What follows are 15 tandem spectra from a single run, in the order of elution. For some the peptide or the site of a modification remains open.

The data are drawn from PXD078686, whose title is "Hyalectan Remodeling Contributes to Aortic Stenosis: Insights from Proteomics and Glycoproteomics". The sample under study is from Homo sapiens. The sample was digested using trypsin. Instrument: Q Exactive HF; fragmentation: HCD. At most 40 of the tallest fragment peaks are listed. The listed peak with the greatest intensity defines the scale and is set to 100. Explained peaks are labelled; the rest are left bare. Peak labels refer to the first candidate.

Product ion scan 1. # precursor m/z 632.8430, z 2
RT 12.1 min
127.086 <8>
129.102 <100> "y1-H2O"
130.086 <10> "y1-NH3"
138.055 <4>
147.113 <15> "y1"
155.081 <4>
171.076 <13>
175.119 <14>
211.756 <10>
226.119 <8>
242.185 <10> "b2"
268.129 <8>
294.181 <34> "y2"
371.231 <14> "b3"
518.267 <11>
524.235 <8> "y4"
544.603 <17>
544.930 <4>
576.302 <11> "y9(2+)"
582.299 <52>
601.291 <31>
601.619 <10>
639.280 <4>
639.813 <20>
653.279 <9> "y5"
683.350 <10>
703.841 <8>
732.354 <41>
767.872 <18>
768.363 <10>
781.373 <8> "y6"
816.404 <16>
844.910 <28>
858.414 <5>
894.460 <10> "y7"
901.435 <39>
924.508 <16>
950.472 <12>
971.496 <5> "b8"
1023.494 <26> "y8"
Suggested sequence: IKEIKEN[+0.9840]DFK - very likely
Explained intensity: 38% | From protein: Asporin (ASPN, Q9BXN1)

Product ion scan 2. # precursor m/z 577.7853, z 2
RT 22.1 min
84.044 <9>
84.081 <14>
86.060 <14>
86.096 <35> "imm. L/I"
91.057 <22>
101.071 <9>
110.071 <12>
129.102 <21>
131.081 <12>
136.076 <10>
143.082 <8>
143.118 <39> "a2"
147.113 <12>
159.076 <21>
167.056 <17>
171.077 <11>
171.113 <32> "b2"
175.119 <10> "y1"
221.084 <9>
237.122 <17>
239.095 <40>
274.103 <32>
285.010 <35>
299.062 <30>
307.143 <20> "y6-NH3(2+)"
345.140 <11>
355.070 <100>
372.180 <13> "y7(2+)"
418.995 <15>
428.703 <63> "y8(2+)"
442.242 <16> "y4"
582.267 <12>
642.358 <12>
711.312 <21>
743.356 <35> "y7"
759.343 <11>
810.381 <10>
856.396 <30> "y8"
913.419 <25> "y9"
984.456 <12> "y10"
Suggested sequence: GLAGP[+15.9949]P[+15.9949]GMP[+15.9949]GPR - toss-up; alternatively GLAGPP[+15.9949]GM[+15.9949]P[+15.9949]GPR - long shot; alternatively GLAGP[+15.9949]PGM[+15.9949]P[+15.9949]GPR - long shot

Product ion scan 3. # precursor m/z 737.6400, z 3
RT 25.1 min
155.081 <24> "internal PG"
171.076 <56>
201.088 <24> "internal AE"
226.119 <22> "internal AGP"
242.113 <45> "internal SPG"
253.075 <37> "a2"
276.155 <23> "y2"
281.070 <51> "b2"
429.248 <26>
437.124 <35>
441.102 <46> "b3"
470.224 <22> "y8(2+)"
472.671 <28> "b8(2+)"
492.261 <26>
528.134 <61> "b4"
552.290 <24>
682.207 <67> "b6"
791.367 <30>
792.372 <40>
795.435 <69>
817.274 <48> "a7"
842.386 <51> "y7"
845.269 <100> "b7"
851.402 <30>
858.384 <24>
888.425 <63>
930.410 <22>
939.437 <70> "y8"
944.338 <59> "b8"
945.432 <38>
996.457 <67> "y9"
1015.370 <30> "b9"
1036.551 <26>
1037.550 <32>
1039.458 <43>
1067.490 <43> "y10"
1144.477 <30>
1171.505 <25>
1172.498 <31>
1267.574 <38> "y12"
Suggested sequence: C[+39.9949]HC[+57.0215]SPGYVAEAGPPHC[+57.0215]TAKE - likely

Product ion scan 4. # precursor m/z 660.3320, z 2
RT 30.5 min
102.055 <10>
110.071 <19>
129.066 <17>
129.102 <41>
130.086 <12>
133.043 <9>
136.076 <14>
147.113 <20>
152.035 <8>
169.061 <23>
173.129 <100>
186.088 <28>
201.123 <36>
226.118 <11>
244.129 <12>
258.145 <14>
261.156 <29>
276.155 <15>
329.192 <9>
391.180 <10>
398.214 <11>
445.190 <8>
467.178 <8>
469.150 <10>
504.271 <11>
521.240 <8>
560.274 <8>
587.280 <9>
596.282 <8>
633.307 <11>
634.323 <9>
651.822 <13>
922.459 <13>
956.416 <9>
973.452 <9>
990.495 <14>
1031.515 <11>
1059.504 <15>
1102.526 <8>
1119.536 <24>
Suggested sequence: unknown

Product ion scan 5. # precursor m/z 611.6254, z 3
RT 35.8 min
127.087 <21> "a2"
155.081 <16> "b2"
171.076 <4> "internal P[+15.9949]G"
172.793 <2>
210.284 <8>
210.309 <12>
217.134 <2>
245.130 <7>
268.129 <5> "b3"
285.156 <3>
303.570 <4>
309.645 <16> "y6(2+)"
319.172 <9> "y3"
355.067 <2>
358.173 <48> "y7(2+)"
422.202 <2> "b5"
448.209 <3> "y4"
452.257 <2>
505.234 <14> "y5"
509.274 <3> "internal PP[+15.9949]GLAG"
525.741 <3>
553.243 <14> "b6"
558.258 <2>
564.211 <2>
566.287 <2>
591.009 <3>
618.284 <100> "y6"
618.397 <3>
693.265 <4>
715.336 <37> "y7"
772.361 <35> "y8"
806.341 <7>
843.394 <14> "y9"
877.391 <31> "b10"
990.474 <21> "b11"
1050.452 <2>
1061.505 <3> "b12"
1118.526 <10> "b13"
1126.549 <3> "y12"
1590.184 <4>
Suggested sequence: GPP[+15.9949]GPMGPP[+15.9949]GLAGPP[+15.9949]GESGR - likely

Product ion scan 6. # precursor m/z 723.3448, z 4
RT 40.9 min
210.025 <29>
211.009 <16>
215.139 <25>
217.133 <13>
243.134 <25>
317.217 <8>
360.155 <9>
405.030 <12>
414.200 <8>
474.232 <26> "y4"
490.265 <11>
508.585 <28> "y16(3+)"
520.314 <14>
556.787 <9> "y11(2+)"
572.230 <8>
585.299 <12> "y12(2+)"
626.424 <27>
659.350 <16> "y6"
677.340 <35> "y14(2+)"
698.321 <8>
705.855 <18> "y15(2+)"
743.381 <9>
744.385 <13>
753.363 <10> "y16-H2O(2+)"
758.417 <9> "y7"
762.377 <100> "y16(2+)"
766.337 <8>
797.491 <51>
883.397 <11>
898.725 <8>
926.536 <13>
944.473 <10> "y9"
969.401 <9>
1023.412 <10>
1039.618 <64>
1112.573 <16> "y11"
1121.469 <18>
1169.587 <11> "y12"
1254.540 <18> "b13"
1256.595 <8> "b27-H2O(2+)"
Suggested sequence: GEQGP[+15.9949]P[+15.9949]GPP[+15.9949]GFQGLP[+15.9949]GPSGPAGEVGKP[+15.9949]GER - long shot; alternatively GEQGPP[+15.9949]GP[+15.9949]P[+15.9949]GFQGLP[+15.9949]GPSGPAGEVGKP[+15.9949]GER - long shot

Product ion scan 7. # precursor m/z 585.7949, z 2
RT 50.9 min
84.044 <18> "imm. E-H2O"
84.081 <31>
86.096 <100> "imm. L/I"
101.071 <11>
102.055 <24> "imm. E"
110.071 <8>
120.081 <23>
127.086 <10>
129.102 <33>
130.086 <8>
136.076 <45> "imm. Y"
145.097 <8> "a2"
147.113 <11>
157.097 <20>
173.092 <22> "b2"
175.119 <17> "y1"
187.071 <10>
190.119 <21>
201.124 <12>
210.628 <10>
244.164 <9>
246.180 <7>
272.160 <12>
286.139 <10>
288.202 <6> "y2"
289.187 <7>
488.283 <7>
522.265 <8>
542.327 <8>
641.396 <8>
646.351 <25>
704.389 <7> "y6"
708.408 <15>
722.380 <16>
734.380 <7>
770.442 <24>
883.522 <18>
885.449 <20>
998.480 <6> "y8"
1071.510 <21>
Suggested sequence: TAYMELSSLR - likely

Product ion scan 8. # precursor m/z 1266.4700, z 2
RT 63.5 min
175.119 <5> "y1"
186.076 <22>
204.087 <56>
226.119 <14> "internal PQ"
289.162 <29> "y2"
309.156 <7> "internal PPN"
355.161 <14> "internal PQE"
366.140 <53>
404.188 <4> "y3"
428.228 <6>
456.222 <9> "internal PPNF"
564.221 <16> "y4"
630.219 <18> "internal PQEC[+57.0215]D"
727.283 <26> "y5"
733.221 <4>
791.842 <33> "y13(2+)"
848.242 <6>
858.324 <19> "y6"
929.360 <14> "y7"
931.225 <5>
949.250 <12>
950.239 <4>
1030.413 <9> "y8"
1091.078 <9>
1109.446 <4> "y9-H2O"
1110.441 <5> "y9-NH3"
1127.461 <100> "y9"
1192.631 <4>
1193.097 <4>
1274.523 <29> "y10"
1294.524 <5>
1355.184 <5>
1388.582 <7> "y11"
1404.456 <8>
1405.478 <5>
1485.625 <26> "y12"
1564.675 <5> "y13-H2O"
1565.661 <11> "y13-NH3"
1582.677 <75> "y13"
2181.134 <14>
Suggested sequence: C[+57.0215]PQEC[+57.0215]DC[+57.0215]PPNFPTAMYC[+57.0215]DNR - very likely
Explained intensity: 68% | From protein: Fibromodulin (FMOD, Q06828)

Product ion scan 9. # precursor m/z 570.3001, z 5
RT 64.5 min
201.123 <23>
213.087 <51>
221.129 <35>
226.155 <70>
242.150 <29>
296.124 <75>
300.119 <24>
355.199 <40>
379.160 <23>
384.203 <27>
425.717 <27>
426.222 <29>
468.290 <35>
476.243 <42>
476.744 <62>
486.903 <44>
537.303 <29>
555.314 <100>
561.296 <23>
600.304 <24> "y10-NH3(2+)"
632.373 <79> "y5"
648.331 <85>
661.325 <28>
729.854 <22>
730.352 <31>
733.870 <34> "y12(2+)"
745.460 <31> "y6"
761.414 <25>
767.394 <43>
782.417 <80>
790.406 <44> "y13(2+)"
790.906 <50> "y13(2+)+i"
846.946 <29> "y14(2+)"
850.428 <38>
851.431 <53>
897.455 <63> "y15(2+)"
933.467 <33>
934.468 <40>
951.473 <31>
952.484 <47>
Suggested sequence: SVPKEISPDTTLLDLQNNDISELRK and a sodium ion in place of a proton (+21.982 Da), position not fixed by the fragments - toss-up

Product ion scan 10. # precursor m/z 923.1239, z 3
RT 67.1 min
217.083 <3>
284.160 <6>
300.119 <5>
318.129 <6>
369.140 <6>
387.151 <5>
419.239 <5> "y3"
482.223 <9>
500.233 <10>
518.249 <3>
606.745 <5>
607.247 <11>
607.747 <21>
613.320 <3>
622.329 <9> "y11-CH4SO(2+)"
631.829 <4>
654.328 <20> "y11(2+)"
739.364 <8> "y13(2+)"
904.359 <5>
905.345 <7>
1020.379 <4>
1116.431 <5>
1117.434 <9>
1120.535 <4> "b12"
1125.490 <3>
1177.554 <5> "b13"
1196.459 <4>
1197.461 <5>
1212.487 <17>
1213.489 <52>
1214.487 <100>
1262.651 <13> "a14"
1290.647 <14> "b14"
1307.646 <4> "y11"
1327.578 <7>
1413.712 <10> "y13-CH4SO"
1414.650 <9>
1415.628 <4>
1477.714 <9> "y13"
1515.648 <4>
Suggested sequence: GPP[+15.9949]GRP[+15.9949]GLP[+15.9949]GADGLP[+15.9949]GPP[+15.9949]GTM[+15.9949]LM[+15.9949]LPFR - long shot; alternatively GPP[+15.9949]GRP[+15.9949]GLP[+15.9949]GADGLP[+15.9949]GP[+15.9949]P[+15.9949]GTMLM[+15.9949]LPFR - long shot; alternatively GPP[+15.9949]GRP[+15.9949]GLP[+15.9949]GADGLP[+15.9949]GP[+15.9949]P[+15.9949]GTM[+15.9949]LMLPFR - long shot

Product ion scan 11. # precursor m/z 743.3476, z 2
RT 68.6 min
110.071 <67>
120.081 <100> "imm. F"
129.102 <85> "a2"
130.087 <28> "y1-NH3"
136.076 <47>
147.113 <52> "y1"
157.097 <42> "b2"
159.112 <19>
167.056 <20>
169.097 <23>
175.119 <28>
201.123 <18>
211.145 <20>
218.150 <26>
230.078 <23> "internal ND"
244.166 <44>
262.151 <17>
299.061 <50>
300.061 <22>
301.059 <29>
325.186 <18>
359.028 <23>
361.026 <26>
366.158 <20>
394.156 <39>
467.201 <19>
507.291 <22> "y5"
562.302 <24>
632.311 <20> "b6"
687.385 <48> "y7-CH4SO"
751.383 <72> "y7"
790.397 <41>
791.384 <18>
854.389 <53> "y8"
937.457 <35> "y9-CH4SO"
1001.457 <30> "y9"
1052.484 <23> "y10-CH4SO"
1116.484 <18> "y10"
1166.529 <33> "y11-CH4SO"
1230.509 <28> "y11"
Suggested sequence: VGVNDFCPM[+15.9949]GFGVK - toss-up; alternatively VGVNDFCP[+15.9949]MGFGVK - toss-up
From protein: Biglycan (BGN, P21810)

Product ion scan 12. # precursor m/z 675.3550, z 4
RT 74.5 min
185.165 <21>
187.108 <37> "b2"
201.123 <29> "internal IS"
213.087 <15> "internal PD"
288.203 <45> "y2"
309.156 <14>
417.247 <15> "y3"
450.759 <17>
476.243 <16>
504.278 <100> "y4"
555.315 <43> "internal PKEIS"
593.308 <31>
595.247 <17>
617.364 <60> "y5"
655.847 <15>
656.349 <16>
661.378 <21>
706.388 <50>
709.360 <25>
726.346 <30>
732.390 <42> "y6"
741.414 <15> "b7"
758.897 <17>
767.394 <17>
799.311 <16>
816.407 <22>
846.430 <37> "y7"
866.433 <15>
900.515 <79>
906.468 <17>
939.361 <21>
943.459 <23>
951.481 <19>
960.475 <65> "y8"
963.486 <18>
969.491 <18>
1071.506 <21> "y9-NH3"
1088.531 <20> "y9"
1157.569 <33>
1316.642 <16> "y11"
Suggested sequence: SVPKEISPDTTLLDLQNNDISELR isolated at M+1 - very likely
Explained intensity: 49% | From protein: Biglycan (BGN, P21810)

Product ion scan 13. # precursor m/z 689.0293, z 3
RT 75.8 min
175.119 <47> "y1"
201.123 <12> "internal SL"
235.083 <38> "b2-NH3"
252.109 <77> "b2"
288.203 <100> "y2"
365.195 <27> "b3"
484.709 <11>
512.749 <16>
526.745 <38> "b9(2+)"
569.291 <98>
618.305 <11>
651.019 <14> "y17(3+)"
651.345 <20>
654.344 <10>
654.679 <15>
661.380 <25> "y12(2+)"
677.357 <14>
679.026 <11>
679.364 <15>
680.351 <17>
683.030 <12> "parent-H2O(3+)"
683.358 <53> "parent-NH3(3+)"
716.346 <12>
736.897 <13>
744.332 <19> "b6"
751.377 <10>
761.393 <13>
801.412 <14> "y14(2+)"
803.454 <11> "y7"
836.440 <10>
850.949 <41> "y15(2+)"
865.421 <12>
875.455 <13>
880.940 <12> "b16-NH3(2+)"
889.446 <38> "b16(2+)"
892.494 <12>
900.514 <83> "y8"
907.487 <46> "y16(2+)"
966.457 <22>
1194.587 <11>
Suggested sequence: NHLVEIPPNLPSSLVELR, carrying a calcium ion in place of two protons (+37.947 Da) at an undetermined site - very likely
From protein: Biglycan (BGN, P21810)

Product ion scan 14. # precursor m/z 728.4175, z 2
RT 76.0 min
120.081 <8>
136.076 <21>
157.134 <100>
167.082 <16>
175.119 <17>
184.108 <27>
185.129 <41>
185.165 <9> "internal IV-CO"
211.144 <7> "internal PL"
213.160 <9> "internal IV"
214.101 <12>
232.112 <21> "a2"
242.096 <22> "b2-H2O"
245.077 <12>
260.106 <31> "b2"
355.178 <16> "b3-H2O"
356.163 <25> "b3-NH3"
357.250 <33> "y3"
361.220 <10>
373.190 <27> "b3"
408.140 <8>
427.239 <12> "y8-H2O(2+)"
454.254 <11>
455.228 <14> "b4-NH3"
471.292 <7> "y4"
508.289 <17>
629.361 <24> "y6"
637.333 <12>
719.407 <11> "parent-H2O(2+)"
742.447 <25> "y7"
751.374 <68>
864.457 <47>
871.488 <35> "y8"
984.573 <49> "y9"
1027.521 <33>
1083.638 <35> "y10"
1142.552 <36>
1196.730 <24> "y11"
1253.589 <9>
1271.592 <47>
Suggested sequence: QMIVIELGTNPLK - near certain
Explained intensity: 44% | From protein: Decorin (DCN, P07585)

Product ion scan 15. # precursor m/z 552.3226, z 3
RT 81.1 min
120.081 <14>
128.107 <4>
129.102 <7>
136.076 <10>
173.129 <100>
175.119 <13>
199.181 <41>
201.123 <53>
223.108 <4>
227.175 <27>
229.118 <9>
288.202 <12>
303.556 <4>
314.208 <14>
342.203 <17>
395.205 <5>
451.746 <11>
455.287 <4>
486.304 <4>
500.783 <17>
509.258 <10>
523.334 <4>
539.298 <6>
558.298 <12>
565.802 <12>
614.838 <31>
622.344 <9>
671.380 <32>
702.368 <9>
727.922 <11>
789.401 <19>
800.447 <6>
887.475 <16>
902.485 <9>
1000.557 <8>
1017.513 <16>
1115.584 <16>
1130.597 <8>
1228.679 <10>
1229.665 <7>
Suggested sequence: no reliable match